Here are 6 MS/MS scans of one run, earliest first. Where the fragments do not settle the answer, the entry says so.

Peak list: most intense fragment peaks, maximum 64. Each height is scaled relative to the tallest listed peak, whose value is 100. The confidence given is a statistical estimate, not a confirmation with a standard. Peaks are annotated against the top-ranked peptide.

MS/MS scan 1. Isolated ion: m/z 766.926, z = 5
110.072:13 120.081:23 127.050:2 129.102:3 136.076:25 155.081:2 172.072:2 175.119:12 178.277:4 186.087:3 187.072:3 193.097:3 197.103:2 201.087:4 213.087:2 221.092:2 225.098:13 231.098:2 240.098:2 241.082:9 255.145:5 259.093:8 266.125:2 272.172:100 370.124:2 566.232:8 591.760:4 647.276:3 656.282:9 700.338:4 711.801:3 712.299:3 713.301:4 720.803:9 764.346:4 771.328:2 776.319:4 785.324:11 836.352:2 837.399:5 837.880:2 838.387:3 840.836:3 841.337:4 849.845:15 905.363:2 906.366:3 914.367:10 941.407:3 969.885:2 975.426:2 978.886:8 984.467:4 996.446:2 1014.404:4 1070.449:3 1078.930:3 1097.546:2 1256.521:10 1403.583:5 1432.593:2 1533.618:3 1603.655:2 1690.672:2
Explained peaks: {"272.172": "y2", "120.081": "imm(F)", "849.845": "b15 2+", "225.098": "b2", "110.072": "imm(H)", "175.119": "y1", "785.324": "b14 2+", "914.367": "b16 2+", "656.282": "b12 2+", "720.803": "b13 2+", "241.082": "internal-EE-H2O", "259.093": "internal-EE", "978.886": "b17 2+", "837.399": "y7", "255.145": "y2-NH3", "984.467": "y8", "591.760": "b11 2+", "700.338": "y6", "776.319": "b14-H2O 2+", "1014.404": "b18 2+", "201.087": "internal-EA", "841.337": "b15-NH3 2+", "764.346": "y13 2+", "187.072": "internal-GE", "838.387": "y14 2+ isotope", "1078.930": "b19 2+", "840.836": "b15-H2O 2+", "712.299": "b13-H2O 2+ isotope", "186.087": "internal-QG", "711.801": "b13-H2O 2+", "647.276": "b12-H2O 2+", "266.125": "internal-HQ", "969.885": "b17-H2O 2+", "905.363": "b16-H2O 2+", "996.446": "b9", "197.103": "a2", "1097.546": "y9", "213.087": "internal-DP", "231.098": "internal-EE-CO", "837.880": "y14 2+"}
Proposed peptide: HSSVQGREN(+0.98)GEEEEEEEAEFGEEDLFHQQGDPR
Estimated confidence: very likely, 85%
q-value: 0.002
Protein: Lamin-B2 (Lmnb2, P21619)
Protein's organism: Mus musculus
Order not fixed by the main ion series: H1-S2, S3-N9, G10-E11, G21-D24, Q28-D31

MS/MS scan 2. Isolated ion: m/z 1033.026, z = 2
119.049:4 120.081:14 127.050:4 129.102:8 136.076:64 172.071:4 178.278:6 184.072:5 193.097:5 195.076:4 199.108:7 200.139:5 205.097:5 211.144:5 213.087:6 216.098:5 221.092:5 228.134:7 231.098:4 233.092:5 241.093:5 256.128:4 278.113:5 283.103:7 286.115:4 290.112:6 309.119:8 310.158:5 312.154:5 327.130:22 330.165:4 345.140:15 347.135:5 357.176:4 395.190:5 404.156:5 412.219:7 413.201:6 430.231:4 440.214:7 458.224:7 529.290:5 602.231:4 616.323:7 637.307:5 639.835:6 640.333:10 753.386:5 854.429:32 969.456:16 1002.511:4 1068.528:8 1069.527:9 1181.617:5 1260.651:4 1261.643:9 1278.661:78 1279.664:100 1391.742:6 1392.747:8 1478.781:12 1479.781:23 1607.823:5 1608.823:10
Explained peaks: {"1279.664": "y9 isotope", "1278.661": "y9", "854.429": "y5", "327.130": "b3-H2O", "969.456": "y6", "345.140": "b3", "1478.781": "y11", "1608.823": "y12 isotope", "640.333": "y9 2+ isotope", "1261.643": "y9-NH3", "1069.527": "y7 isotope", "1068.528": "y7", "1392.747": "y10 isotope", "458.224": "b4", "440.214": "b4-H2O", "616.323": "y3", "639.835": "y9 2+", "213.087": "b2-H2O", "1391.742": "y10", "753.386": "y4", "1607.823": "y12", "1181.617": "y8", "529.290": "y2", "312.154": "internal-LES-H2O", "430.231": "a4", "231.098": "b2", "357.176": "internal-NLE", "330.165": "internal-LES", "1260.651": "y9-H2O"}
Proposed peptide: ETNLESLPLVDTHSK(+226.08)R
Estimated confidence: very likely, 90%
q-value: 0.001
Protein: Vimentin (Vim, P20152)
Protein's organism: Mus musculus
Order not fixed by the main ion series: E1-T2, K15-R16

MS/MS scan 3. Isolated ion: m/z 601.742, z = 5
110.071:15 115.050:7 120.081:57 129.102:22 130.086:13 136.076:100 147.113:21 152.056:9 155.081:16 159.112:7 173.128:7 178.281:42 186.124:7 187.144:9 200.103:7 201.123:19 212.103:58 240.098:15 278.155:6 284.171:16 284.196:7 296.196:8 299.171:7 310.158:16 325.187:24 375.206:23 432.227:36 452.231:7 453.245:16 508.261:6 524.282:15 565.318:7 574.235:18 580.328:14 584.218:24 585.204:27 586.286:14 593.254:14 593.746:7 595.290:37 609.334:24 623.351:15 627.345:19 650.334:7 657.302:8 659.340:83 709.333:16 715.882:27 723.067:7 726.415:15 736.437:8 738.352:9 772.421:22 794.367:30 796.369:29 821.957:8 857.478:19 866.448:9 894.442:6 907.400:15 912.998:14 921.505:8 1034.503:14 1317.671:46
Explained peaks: {"659.340": "y9 2+", "1317.671": "y9", "715.882": "y10 2+", "325.187": "internal-LPN", "609.334": "b7-H2O", "772.421": "y11 2+", "129.102": "y1-H2O", "147.113": "y1", "627.345": "b7", "857.478": "y13 2+", "201.123": "b2", "284.171": "y2", "453.245": "internal-PNIQ", "524.282": "internal-PNIQA", "623.351": "internal-PNIQAV", "726.415": "b8", "110.071": "imm(H)", "580.328": "internal-PK(+226.08)K", "912.998": "y14-NH3 2+", "130.086": "y1-NH3", "738.352": "y6", "866.448": "y7", "296.196": "b3-H2O", "821.957": "y12 2+", "921.505": "y14 2+", "173.128": "a2", "565.318": "internal-LPK(+226.08)", "284.196": "internal-AVL", "650.334": "y9-H2O 2+", "299.171": "internal-QAV", "508.261": "y4"}
Proposed peptide: VTIAQGGVLPNIQAVLLPK(+226.08)KTESHHK
Estimated confidence: very likely, 85%
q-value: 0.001
Order not fixed by the main ion series: V1-T2, I3-G7, L9-I12, P18-K19, T21-E22, S23-H24

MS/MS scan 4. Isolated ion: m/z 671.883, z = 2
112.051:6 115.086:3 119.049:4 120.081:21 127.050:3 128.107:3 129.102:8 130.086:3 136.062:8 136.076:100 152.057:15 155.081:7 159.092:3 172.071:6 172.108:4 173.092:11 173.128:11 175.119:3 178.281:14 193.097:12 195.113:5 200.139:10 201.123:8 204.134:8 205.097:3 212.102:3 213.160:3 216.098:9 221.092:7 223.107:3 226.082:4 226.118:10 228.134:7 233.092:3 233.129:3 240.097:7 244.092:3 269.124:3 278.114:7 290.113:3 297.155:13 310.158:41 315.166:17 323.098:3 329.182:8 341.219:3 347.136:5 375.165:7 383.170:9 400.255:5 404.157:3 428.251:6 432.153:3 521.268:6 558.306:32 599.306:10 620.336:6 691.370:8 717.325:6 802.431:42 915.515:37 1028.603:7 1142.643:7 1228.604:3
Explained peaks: {"802.431": "y5", "915.515": "y6", "558.306": "y3", "315.166": "b3", "297.155": "b3-H2O", "173.128": "a2", "599.306": "internal-MLK(+226.08)", "129.102": "y1-H2O", "204.134": "y2", "201.123": "b2", "329.182": "internal-TNL", "1142.643": "y8", "1028.603": "y7", "428.251": "b4", "400.255": "a4", "341.219": "internal-NLL", "130.086": "y1-NH3"}
Proposed peptide: VTNLLMLK(+226.08)GK
Estimated confidence: very likely, 90%
Order not fixed by the main ion series: V1-T2, M6-L7, G9-K10

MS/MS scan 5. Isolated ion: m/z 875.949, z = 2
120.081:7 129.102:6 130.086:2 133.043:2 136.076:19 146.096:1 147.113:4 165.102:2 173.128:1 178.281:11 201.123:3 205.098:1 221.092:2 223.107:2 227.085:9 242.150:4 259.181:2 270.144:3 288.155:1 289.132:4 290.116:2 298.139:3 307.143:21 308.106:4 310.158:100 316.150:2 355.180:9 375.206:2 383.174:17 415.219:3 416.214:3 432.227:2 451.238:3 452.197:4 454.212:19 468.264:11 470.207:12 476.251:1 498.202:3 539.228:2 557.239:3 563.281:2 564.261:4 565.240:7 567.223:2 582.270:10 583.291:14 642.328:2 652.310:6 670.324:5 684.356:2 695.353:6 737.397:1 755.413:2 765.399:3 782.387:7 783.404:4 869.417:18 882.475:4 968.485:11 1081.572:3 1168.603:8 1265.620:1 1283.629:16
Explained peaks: {"307.143": "y2", "454.212": "y3", "869.417": "y7", "1283.629": "y11", "583.291": "b3", "470.207": "internal-K(+226.08)D", "968.485": "y8", "468.264": "b2", "582.270": "y4", "1168.603": "y10", "120.081": "imm(F)", "565.240": "y4-NH3", "782.387": "y6", "129.102": "y1-H2O", "652.310": "b4-H2O", "695.353": "y5", "670.324": "b4", "308.106": "internal-FC(+57.02)", "564.261": "y4-H2O", "783.404": "b5", "147.113": "y1", "882.475": "b6", "242.150": "internal-LQ", "289.132": "y2-H2O", "765.399": "b5-H2O", "557.239": "internal-K(+226.08)DS", "298.139": "internal-DSL-H2O", "416.214": "internal-SSLQ", "1081.572": "y9", "451.238": "b2-NH3", "415.219": "internal-DSLV", "201.123": "internal-SL", "270.144": "internal-SSL-H2O", "290.116": "y2-NH3", "316.150": "internal-DSL", "755.413": "a5", "642.328": "a4", "539.228": "internal-K(+226.08)DS-H2O", "133.043": "imm(C(cam))", "130.086": "y1-NH3", "1265.620": "y11-H2O", "476.251": "b7-H2O 2+", "173.128": "internal-SL-CO", "288.155": "internal-SSL"}
Proposed peptide: LK(+226.08)DSLVSSLQFC(+57.02)K
Estimated confidence: very likely, 90%
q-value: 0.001
Protein: Cleavage and polyadenylation specificity factor subunit 2 (Cpsf2, O35218)
Protein's organism: Mus musculus
Order not fixed by the main ion series: L1-K2

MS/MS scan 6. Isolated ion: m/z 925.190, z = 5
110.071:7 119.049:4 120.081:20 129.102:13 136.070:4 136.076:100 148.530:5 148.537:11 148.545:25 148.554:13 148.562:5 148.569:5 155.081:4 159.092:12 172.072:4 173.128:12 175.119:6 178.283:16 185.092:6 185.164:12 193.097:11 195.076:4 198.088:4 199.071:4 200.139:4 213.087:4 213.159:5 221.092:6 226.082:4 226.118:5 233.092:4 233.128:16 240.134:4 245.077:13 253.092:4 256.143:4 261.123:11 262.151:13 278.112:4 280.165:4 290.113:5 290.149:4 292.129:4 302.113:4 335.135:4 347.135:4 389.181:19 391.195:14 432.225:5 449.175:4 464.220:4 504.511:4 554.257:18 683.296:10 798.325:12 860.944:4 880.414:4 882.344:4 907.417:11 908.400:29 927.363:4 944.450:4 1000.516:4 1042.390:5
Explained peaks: {"136.076": "imm(Y)", "120.081": "imm(F)", "554.257": "y4", "391.195": "y3", "262.151": "y2", "798.325": "y6", "683.296": "y5", "110.071": "imm(H)", "175.119": "y1", "1042.390": "y8", "927.363": "y7", "944.450": "b9"}
Proposed peptide: VPSISTETEEEEVKEEETETSDLFLHDDDDEDEDEYESR at M+2
Estimated confidence: toss-up, 60%

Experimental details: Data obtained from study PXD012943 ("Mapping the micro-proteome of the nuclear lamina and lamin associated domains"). The sample originates from Mus musculus. Proximity labelling (BioID with BioSITe peptide enrichment) in mouse fibroblasts maps proteins at the nuclear lamina and lamin-associated domains (LADs). Cells expressing BirA-m6A-tracer with DD-Dam-LMNB1 were grown with or without shield-1 ligand, and compared with LAP2β-BioID and BirA-m6A-tracer-only controls. Protease for the digest: trypsin. Run on LTQ Orbitrap, fragmented with HCD.